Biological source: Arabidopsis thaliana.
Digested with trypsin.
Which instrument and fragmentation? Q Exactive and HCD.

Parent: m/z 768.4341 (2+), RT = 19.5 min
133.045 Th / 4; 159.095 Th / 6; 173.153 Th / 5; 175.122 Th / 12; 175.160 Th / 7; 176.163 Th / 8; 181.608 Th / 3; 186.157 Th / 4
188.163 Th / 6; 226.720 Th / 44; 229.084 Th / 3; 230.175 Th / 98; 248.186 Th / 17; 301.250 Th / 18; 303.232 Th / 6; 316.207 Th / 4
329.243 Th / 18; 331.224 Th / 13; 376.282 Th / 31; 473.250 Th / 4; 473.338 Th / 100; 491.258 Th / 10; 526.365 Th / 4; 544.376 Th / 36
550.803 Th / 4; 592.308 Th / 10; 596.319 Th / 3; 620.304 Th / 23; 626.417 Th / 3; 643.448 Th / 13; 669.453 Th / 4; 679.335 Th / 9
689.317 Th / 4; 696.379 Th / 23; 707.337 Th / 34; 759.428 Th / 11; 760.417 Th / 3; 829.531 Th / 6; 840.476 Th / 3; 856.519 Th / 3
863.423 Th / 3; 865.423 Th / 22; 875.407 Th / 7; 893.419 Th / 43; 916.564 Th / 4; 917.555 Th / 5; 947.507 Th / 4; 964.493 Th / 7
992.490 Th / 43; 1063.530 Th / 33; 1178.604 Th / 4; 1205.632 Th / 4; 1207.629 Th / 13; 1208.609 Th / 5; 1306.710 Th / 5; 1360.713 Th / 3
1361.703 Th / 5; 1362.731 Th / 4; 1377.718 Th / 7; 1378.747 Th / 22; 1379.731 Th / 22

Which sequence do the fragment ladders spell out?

The 2+ precursor ion, m/z 768.4341, has neutral mass 1534.854 Da.

y ions in order from the C-terminus, measured from water plus a proton (19.018):
y1 376.282: +357.264 = K(+229.16)
y2 473.338: +97.056 = P
y3 544.376: +71.038 = A
y4 643.448: +99.072 = V
y5 829.531: +186.083 = W
y6 916.564: +87.033 = S
y8 1205.632: +289.068 = a gap (could be C(+57.02) + E, in either order)
Going from the last y ion to the whole peptide (MH+): 330.23 = T with the terminal +229.16

For the b series, read from the N-terminus and start from a proton (1.007):
b1 331.224: +330.217 = T with the terminal +229.16
b2 491.258: +160.034 = C(+57.02)
b3 620.304: +129.046 = E
b4 707.337: +87.033 = S
b5 893.419: +186.082 = W
b6 992.490: +99.071 = V
b7 1063.530: +71.040 = A
Remainder from the last b ion to MH+ minus water: 454.32 = a gap (could be K(+229.16) + P, in either order)

Record: peptide [TMT6plex]-TC[Carbamidomethyl]ESWVAPK[TMT6plex], matched; mass 1534.822 Da, calculated.

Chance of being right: 0.99
Interpreted peaks: 133.05 (Imm-C(cam)), 159.10 (Imm-W), 230.18 (whole tag), 303.23 (a1), 331.22 (b1), 376.28 (y1), 473.25 (b2-H2O), 473.34 (y2), 491.26 (b2), 526.37 (y3-H2O), 544.38 (y3), 592.31 (a3), 620.30 (b3), 626.42 (y4-NH3), 643.45 (y4), 679.34 (a4), 707.34 (b4), 759.43 (parent-H2O²⁺), 829.53 (y5), 865.42 (a5), 875.41 (b5-H2O), 893.42 (b5), 916.56 (y6), 964.49 (a6), 992.49 (b6), 1063.53 (b7), 1205.63 (y8)